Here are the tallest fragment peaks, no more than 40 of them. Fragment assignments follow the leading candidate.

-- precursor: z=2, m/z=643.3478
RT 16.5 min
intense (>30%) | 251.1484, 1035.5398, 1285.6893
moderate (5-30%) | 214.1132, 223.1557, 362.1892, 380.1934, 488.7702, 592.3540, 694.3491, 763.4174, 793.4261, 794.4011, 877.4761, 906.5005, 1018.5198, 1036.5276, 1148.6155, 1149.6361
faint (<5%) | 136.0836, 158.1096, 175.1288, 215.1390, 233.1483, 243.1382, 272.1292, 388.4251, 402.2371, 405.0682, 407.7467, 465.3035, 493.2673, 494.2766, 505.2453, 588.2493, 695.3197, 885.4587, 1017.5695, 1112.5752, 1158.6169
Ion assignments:
- 694.3491: y5
- 793.4261: y6
- 906.5005: y7
- 1035.5398: y8
- 1148.6155: y9
- 251.1484: b2
- 380.1934: b3
- 493.2673: b4
- 592.3540: b5
- 1018.5198: y8-NH3
- 362.1892: b3-H2O
- 223.1557: a2
- 1285.6893: precursor
Match: HLEIVYEINR
Confidence: 99%
Theoretical neutral mass: 1284.6826 Da; Explained intensity: 74%; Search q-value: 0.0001

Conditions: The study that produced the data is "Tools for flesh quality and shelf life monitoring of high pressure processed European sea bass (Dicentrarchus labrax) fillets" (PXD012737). The origin of the sample is Dicentrarchus labrax. Experimental condition: run type: pooled QC. Digest: trypsin. Instrument for these spectra: TripleTOF 5600.